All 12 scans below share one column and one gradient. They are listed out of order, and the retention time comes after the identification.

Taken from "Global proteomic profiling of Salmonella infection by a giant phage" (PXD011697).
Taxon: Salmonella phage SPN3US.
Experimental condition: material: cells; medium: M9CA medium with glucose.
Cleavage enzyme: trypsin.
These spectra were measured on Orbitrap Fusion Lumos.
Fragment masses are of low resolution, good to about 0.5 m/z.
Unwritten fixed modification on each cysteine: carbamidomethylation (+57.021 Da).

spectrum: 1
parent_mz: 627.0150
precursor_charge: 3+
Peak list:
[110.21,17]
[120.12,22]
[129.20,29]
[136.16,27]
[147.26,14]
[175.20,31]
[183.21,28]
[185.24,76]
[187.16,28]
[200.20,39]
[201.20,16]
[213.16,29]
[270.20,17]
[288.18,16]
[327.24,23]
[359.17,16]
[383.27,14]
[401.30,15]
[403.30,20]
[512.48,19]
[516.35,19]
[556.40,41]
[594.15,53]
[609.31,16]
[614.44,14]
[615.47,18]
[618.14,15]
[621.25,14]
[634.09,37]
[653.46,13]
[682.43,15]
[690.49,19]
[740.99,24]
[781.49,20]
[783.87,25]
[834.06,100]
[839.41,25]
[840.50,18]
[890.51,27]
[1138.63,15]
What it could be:
#1 VLGETIKDALGEHILDR, near certain, 99%
Marked peaks: 110.21: immonium H, 175.20: y1, 185.24: a2, 200.20: b4^2+, 213.16: b2, 270.20: b3, 327.24: y5^2+, 403.30: y3, 512.48: y9^2+, 516.35: y4, 556.40: y15^3+, 594.15: y16^3+, 621.25: p-H2O^3+, 634.09: y11^2+, 653.46: y5, 682.43: b13^2+, 690.49: y12^2+, 740.99: y13^2+, 834.06: y15^2+, 839.41: y7, 890.51: y16^2+, 1138.63: y10
Retention time: 78.3 min

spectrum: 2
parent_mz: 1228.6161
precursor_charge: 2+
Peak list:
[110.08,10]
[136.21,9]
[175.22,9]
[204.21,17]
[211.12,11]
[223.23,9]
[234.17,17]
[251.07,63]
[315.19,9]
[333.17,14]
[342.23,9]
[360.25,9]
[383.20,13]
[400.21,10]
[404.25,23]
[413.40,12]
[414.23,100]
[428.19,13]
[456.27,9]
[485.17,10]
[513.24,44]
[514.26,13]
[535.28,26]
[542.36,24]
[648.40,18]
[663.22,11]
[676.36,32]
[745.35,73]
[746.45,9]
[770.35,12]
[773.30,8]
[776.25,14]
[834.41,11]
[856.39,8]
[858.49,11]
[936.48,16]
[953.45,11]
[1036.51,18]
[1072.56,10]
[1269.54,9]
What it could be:
#1 LHYVYPYPHVDDVIPLMAEGK, near certain, 99%
Marked peaks: 110.08: immonium H, 136.21: immonium Y, 204.21: y2, 223.23: a2, 234.17: b2-NH3, 251.07: b2, 315.19: y3-H2O, 333.17: y3, 404.25: y4, 414.23: b3, 513.24: b4, 514.26: b4 isotope, 535.28: y5, 648.40: y6, 676.36: b5, 745.35: y7, 746.45: y7 isotope, 773.30: b6, 858.49: y8, 936.48: b7, 1072.56: y10
Retention time: 80.1 min

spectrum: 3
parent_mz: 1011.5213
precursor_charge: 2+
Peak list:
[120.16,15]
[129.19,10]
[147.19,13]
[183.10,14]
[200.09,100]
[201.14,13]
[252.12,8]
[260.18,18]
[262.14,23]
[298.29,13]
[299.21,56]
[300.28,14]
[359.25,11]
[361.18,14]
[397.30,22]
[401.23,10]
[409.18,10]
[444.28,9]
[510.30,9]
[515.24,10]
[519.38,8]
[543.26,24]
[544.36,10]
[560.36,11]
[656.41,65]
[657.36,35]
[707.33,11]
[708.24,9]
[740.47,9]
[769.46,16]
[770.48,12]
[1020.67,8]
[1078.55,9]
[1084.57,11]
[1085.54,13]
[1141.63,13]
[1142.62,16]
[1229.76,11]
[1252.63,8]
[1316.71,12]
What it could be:
#1 AQVFNFSSGPAM[+15.9949]LPAEVLK, near certain, 99%
Marked peaks: 120.16: immonium F, 129.19: y1-H2O, 147.19: y1, 183.10: b2-NH3, 200.09: b2, 260.18: y2, 299.21: b3, 359.25: y3, 543.26: b5-NH3, 544.36: b5-NH3 isotope, 560.36: b5, 656.41: y6, 657.36: y6 isotope, 707.33: b6, 769.46: y7, 1078.55: a11, 1084.57: y10, 1141.63: y11
Retention time: 86.4 min

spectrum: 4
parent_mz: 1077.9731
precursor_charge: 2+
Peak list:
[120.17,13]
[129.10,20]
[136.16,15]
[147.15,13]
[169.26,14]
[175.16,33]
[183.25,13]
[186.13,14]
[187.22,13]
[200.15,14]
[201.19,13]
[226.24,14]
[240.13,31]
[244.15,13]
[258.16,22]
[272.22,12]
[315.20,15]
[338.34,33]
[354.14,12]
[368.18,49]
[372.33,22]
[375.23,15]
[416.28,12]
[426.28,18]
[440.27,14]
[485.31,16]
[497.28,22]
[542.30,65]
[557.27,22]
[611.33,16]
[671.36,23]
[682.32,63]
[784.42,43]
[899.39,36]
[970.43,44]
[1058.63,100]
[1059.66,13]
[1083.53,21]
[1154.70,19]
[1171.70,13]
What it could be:
#1 [-17.0265]-QQQENAGDM[+15.9949]ALADLEGFYR, near certain, 99%
Marked peaks: 120.17: immonium F, 136.16: immonium Y, 175.16: y1, 240.13: b2, 338.34: y2, 368.18: b3, 485.31: y3, 497.28: b4, 542.30: y4, 611.33: b5, 671.36: y5, 682.32: b6, 784.42: y6, 899.39: y7, 970.43: y8, 1083.53: y9, 1154.70: y10
Retention time: 91.4 min

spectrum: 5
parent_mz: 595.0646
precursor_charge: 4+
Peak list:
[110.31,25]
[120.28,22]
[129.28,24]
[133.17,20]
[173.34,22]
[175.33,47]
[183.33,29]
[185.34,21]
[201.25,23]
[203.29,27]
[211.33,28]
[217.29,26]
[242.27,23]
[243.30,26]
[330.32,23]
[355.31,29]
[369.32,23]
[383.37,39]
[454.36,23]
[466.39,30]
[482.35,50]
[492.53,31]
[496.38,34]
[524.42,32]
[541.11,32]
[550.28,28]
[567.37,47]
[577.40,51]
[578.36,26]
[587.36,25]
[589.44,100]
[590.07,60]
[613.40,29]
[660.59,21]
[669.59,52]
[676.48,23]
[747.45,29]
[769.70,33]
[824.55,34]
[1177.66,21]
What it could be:
#1 QLLEEVQSICPPHVTIMQVR, near certain, 99%
Marked peaks: 110.31: immonium H, 175.33: y1, 242.27: b2, 355.31: b3, 466.39: b4-H2O, 492.53: y8^2+, 541.11: y9^2+, 589.44: y10^2+, 613.40: b5, 660.59: y11-H2O^2+, 669.59: y11^2+, 747.45: y6, 769.70: y13^2+, 1177.66: y10
Retention time: 82.7 min

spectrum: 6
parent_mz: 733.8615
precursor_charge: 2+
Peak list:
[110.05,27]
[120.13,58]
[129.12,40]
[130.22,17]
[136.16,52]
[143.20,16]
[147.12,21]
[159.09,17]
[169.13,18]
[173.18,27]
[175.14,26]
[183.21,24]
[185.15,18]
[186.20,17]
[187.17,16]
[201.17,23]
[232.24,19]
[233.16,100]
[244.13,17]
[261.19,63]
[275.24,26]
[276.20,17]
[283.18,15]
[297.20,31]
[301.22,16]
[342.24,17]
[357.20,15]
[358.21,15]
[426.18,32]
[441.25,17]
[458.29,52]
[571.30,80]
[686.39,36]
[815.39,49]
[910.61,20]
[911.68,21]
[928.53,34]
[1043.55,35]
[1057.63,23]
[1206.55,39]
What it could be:
#1 IFYDIEDLPEGR, near certain, 99%
Marked peaks: 120.13: immonium F, 136.16: immonium Y, 175.14: y1, 232.24: y2, 233.16: a2, 244.13: b2-NH3, 261.19: b2, 441.25: y4-NH3, 458.29: y4, 571.30: y5, 686.39: y6, 815.39: y7, 928.53: y8, 1043.55: y9, 1206.55: y10
Retention time: 70.7 min

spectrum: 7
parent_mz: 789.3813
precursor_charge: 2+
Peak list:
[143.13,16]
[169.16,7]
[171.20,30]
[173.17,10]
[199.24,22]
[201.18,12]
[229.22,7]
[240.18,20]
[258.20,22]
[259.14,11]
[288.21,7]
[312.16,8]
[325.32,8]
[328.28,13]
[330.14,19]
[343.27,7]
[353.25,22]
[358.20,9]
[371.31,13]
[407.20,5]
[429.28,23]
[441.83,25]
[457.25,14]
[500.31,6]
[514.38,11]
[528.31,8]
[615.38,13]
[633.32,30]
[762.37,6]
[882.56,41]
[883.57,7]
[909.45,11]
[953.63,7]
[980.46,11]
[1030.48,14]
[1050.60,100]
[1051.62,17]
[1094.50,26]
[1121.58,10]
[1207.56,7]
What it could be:
#1 AVSLINAM[+15.9949]EPEMEK, near certain, 99%
Marked peaks: 143.13: a2, 171.20: b2, 240.18: b3-H2O, 258.20: b3, 343.27: a4, 353.25: b4-H2O, 371.31: b4, 407.20: y3, 615.38: y5-H2O, 633.32: y5, 762.37: y6, 909.45: y7, 980.46: y8, 1094.50: y9, 1207.56: y10
Retention time: 59.1 min

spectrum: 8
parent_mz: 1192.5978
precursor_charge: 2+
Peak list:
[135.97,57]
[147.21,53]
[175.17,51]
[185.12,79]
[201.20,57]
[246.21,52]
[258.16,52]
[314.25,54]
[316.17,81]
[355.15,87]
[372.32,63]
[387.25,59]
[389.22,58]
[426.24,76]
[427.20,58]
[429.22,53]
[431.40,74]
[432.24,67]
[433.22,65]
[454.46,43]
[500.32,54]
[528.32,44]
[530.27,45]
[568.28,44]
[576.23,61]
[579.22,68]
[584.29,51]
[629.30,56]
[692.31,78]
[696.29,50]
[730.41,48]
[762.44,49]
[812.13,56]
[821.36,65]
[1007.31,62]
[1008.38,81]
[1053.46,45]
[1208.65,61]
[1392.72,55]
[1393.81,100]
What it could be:
#1 LAEGEEYTVGQSISVELFADVK, near certain, 99%
Marked peaks: 135.97: immonium Y, 147.21: y1, 185.12: b2, 246.21: y2, 314.25: b3, 500.32: b5, 579.22: y5, 629.30: b6, 692.31: y6, 821.36: y7, 1007.31: y9 or y18^2+, 1392.72: y13
Retention time: 141.8 min

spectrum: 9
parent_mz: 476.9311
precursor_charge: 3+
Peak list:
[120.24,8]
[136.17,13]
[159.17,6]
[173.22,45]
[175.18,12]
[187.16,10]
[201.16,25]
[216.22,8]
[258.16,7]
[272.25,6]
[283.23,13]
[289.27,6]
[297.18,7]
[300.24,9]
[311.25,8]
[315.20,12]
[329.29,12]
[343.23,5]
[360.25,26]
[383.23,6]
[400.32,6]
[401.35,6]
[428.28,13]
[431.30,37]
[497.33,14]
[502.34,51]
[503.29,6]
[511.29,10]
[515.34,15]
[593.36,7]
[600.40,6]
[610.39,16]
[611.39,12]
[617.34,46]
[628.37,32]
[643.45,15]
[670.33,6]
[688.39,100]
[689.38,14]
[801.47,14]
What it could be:
#1 TVVTNLIADAAANR, near certain, 99%
Marked peaks: 173.22: a2, 175.18: y1, 201.16: b2, 216.22: y4^2+, 258.16: b5^2+, 283.23: b3-NH3, 289.27: y2, 300.24: b3, 343.23: y3-NH3, 360.25: y3, 383.23: b4-H2O, 431.30: y4, 497.33: b5-H2O, 502.34: y5, 503.29: y5 isotope, 515.34: b5, 610.39: b6-H2O, 617.34: y6, 670.33: y7-H2O, 688.39: y7, 689.38: y7 isotope, 801.47: y8
Retention time: 75.5 min

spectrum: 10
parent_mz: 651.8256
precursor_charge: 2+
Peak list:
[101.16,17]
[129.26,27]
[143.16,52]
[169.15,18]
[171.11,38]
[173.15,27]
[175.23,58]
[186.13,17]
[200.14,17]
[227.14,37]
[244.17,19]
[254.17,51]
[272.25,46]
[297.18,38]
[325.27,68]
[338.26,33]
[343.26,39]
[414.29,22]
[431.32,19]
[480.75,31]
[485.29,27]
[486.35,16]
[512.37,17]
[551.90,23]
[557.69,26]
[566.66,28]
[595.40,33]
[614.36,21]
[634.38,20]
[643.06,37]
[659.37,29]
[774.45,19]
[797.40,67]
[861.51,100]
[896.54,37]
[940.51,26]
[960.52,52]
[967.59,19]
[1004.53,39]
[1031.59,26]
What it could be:
#1 GLTAVSDM[+15.9949]SHIR, near certain, 99%
Marked peaks: 143.16: a2, 171.11: b2, 175.23: y1, 244.17: a3, 254.17: b3-H2O, 272.25: b3, 325.27: b4-H2O, 343.26: b4, 414.29: a5, 431.32: y7^2+, 480.75: y8^2+, 512.37: y4, 614.36: y11-H2O^2+, 643.06: p-H2O^2+, 659.37: y5, 774.45: y6, 861.51: y7, 960.52: y8, 1031.59: y9
Retention time: 39.3 min

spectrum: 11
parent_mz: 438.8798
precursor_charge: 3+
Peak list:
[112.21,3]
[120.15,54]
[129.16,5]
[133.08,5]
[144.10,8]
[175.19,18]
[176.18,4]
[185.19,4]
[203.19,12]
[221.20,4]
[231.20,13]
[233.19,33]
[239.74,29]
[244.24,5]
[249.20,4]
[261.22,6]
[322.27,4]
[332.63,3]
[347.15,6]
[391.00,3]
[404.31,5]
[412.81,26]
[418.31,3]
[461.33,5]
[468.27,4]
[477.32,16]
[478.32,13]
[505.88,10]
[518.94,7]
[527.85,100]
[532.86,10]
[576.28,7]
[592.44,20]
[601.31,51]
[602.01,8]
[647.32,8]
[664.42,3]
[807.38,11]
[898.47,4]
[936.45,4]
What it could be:
#1 LFTECADFRR, near certain, 99%
Marked peaks: 120.15: immonium F, 175.19: y1, 233.19: a2, 239.74: y3^2+, 261.22: b2, 332.63: y5^2+, 412.81: y6^2+, 461.33: y3-NH3, 468.27: y7-H2O^2+, 477.32: y7^2+, 518.94: y8-H2O^2+, 527.85: y8^2+, 576.28: y4-NH3, 592.44: y9-H2O^2+, 601.31: y9^2+, 647.32: y5-NH3, 664.42: y5, 807.38: y6-NH3, 936.45: y7-NH3
Retention time: 47.5 min

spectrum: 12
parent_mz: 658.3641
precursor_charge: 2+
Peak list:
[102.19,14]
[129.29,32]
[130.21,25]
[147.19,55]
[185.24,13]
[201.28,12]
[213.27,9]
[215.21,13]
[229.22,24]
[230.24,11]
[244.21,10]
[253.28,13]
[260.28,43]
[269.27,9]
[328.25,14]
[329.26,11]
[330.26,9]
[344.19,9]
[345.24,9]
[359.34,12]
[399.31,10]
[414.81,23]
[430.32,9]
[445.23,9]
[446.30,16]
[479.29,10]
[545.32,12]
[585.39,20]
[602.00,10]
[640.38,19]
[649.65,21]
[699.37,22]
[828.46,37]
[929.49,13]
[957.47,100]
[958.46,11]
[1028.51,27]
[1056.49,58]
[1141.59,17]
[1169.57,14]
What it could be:
#1 RELSVNEEVIK, near certain, 99%
Marked peaks: 129.29: a1 or y1-H2O, 147.19: y1, 260.28: y2, 269.27: b2-NH3, 359.34: y3, 399.31: b3, 414.81: b7^2+, 479.29: b8^2+, 585.39: b5, 649.65: p-H2O^2+, 699.37: b6, 828.46: b7, 929.49: a8, 957.47: b8, 958.46: b8 isotope, 1056.49: b9, 1141.59: y10-H2O or a10, 1169.57: b10
Retention time: 44.6 min